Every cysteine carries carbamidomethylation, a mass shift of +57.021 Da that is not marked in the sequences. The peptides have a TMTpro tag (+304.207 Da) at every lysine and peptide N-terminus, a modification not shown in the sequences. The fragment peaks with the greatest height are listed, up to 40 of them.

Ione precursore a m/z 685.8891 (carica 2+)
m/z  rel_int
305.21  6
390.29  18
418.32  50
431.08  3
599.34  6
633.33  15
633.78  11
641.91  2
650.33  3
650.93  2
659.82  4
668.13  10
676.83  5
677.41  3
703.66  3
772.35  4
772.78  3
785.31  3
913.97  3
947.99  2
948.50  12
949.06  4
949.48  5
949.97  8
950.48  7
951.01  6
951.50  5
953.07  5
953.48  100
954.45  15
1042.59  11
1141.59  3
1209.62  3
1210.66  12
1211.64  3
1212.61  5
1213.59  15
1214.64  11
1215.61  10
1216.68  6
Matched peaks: 599.34 y6 | 785.31 y8 | 953.48 y10 | 418.32 b1 | 772.35 b5 | 1042.59 b8 | 390.29 a1 | 954.45 y10 isotope
Best candidate: IPAGEQAAPGR
Conf.: 0.90
Modified residues: only the fixed ones
Elemental formula: C53[13C]7H100N16[15N]2O18
Calculated monoisotopic mass: 1369.7639 Da
Error: -0.1 ppm
Matched intensity: 51%
From protein: DNA 3'-5' helicase (KY5_5947c, A0A291QHP7)
Taxon: Streptomyces formicae

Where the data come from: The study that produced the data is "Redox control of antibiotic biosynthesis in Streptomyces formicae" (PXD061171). The biological material was derived from Streptomyces formicae. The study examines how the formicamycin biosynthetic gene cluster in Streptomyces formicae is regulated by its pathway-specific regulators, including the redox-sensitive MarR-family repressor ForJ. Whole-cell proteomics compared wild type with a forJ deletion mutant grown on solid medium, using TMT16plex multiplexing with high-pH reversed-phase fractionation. Sample conditions: material: whole-cell biomass; medium: SFM agar; time: 5 days growth. The peptides result from digestion with trypsin. MS instrument: Orbitrap Eclipse | fragmentation: CID. Expect fragment mass errors of up to 0.5 m/z.